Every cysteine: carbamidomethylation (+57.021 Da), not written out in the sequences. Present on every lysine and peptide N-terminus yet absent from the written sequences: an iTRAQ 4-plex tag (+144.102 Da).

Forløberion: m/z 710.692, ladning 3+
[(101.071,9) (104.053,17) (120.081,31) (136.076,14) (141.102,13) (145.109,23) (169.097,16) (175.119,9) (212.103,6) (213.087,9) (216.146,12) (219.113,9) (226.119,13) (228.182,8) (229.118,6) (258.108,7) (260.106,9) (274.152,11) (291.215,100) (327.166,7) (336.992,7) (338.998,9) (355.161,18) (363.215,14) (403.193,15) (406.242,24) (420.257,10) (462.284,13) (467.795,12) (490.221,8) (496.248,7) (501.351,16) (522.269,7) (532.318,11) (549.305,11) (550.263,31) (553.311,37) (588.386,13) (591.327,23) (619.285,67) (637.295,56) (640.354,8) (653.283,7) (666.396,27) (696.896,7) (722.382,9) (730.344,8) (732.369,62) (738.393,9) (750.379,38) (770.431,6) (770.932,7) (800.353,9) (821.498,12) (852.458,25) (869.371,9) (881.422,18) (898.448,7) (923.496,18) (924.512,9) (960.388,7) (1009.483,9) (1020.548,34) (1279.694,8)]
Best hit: EEFSIMQTPAGELFDK, probability 99%
Modifications: only the fixed ones
Elemental formula: C90[13C]6H148N20[15N]2O30S
Bond coverage: 14 of 15
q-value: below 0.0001
Protein match: Stalled ribosome sensor GCN1 (Gcn1, E9PVA8)
Protein's organism: Mus musculus
Neutral mass: 2129.054 Da
Residues the ladder does not order: G11-E12
Assignments:
m/z 101.071: immonium Q
m/z 104.053: immonium M
m/z 120.081: immonium F
m/z 141.102: internal-PA-CO
m/z 145.109: intact tag
m/z 169.097: internal-PA
m/z 226.119: internal-PAG
m/z 258.108: internal-AGE
m/z 260.106: internal-MQ
m/z 274.152: b1
m/z 291.215: y1
m/z 327.166: internal-QTP
m/z 355.161: internal-PAGE
m/z 403.193: b2
m/z 406.242: y2
m/z 522.269: a3
m/z 550.263: b3
m/z 553.311: y3
m/z 619.285: b4-H2O
m/z 637.295: b4
m/z 666.396: y4
m/z 722.382: a5
m/z 732.369: b5-H2O
m/z 738.393: y12-H2O 2+
m/z 750.379: b5
m/z 852.458: y6
m/z 881.422: b6
m/z 923.496: y7
m/z 1009.483: b7
m/z 1020.548: y8

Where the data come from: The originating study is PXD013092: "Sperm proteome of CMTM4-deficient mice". The sample under study is from Mus musculus. Sample details: material: sperm; itraq mix: Cmtm4 knockout and wild type. Peptides were generated by digestion with trypsin. The data come from Q Exactive.